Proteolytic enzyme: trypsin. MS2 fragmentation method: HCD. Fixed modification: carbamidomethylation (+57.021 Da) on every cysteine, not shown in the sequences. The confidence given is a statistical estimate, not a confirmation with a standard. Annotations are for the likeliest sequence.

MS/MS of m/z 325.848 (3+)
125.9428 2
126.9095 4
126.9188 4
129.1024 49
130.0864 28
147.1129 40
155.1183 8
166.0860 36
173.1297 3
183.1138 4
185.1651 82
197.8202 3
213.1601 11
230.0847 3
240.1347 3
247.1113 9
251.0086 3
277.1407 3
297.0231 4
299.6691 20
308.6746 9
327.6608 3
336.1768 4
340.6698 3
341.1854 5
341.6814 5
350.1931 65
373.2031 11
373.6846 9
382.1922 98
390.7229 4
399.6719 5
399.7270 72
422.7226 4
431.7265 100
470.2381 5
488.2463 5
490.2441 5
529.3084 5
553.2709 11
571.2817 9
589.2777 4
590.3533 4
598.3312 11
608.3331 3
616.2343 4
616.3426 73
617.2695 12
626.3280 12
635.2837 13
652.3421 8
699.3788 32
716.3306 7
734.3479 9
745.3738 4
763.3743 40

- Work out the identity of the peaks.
  129.1024 y1-H2O; 130.0864 y1-NH3; 147.1129 y1; 185.1651 a2; 213.1601 b2; 247.1113 int(VM(ox)); 299.6691 y5-H2O 2+; 308.6746 y5 2+; 350.1931 y6-CH4SO 2+; 382.1922 y6 2+; 399.7270 y7-CH4SO 2+; 422.7226 y7-H2O 2+; 431.7265 y7 2+; 470.2381 int(SRPE); 490.2441 int(VM(ox)SR); 529.3084 y4; 598.3312 y5-H2O; 616.3426 y5; 699.3788 y6-CH4SO; 745.3738 y6-H2O; 763.3743 y6

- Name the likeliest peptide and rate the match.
  LVM(ox)SRPEK 99%

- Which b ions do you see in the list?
  b2.

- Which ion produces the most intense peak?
  The peak at m/z 431.7265 is y7 2+: the last 7 residues (VMSRPEK), charge 2+.

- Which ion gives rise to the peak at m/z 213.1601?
  m/z 213.1601 = b2; the first 2 residues (LV), charge 1+.